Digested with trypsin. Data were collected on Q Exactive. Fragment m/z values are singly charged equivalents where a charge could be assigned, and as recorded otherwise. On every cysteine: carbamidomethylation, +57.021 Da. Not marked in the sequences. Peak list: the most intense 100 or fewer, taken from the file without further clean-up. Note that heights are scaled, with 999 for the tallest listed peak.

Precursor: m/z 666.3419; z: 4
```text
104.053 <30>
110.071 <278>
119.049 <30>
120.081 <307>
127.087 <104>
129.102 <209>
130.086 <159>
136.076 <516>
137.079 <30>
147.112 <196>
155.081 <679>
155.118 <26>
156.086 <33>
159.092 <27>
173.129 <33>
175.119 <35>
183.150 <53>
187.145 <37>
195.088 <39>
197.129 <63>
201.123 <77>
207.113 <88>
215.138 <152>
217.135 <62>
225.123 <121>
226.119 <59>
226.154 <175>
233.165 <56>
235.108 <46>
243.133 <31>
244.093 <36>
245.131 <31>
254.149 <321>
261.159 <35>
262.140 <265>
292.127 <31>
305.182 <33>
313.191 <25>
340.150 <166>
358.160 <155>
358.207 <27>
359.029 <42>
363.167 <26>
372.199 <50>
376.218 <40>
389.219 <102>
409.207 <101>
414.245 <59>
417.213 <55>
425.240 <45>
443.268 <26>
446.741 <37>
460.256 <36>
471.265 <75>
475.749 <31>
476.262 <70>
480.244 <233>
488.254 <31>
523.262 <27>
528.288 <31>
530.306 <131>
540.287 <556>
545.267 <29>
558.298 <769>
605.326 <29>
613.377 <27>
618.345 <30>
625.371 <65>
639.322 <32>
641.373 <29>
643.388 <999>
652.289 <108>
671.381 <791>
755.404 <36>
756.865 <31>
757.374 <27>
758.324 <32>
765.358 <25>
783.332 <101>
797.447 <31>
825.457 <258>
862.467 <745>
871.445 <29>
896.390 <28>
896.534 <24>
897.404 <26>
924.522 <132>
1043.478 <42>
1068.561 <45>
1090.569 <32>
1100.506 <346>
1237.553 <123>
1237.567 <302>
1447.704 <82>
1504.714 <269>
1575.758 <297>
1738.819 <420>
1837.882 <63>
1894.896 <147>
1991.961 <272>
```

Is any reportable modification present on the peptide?
No modification to report.

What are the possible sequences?
- RGGTVSIPGVYAGPIHGFLMGDAFDK 0.99

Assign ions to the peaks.
104.053 -> immonium M, 110.071 -> immonium H, 120.081 -> immonium F, 127.087 -> int(PG-CO), 129.102 -> y_1-H2O, 130.086 -> y_1-NH3, 136.076 -> immonium Y, 137.079 -> immonium Y isotope, 147.112 -> y_1, 155.081 -> int(PG), 156.086 -> int(PG) isotope, 173.129 -> int(TV-CO), 195.088 -> int(HG), 201.123 -> int(TV), 207.113 -> int(YA-CO), 217.135 -> int(LM-CO), 226.119 -> int(AGP), 233.165 -> int(FL-CO), 235.108 -> int(YA), 244.093 -> int(GDA), 245.131 -> int(LM), 254.149 -> int(PGV), 261.159 -> int(FL), 262.140 -> y_2, 292.127 -> int(YAG), 372.199 -> b_4, 409.207 -> y_3, 417.213 -> int(PGVY), 443.268 -> a_5, 471.265 -> b_5, 480.244 -> y_4, 530.306 -> a_6, 540.287 -> b_6-H2O, 545.267 -> int(PGVYAG), 558.298 -> b_6, 643.388 -> a_7, 652.289 -> y_6, 671.381 -> b_7, 783.332 -> y_7, 825.457 -> b_9, 896.534 -> a_10, 924.522 -> b_10, 1043.478 -> y_9, 1100.506 -> y_10, 1237.567 -> y_11, 1447.704 -> y_13, 1504.714 -> y_14, 1575.758 -> y_15, 1738.819 -> y_16, 1837.882 -> y_17, 1894.896 -> y_18, 1991.961 -> y_19